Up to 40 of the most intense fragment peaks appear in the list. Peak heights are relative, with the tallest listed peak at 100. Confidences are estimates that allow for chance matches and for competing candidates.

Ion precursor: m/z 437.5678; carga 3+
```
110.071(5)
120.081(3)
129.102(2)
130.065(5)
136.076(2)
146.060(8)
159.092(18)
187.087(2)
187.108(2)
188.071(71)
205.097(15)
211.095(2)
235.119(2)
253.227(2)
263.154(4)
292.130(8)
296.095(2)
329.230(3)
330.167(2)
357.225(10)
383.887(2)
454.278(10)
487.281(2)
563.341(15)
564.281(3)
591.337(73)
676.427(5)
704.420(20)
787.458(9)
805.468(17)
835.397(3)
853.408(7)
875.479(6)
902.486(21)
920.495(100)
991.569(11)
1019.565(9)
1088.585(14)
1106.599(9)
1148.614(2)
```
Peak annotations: y1 +W (205.097), y2 +S (292.130), b3 +RSL (357.225), b4 +P (454.278), b5 +H (591.337), b6 +I (704.420), b7 +T (805.468), b8 +D (920.495), b9 +V (1019.565), b10 +S (1106.599), y1-H2O (187.087), b7-H2O (787.458), b8-H2O (902.486), b10-H2O (1088.585), a3 (329.230), a5 (563.341), a6 (676.427), a9 (991.569), int VS (187.108), int PH (235.119), int ITD (330.167), int PHITD (564.281), Imm-H (110.071), Imm-W (159.092)
Candidates, best first:
1. RSLPHITDVSW	99%
Modifications: none
Calculated mass: 1309.6779 Da
From protein: COMM domain-containing protein 3 (COMMD3, Q9UBI1)
Location: 120-130
Taxon: Homo sapiens

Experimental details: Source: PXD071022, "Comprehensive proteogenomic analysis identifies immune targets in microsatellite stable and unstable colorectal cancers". Sampled organism(s): Homo sapiens. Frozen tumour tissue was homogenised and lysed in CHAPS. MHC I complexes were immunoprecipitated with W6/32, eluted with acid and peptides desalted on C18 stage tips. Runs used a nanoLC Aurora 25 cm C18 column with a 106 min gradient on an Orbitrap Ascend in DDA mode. Conditions of this sample: material: primary tumor tissue (colon); clinical group: colorectal adenocarcinoma; extract: HLA class I peptides (W6/32 immunoprecipitation). There was no protease digestion in this experiment. These spectra were measured on Orbitrap Ascend.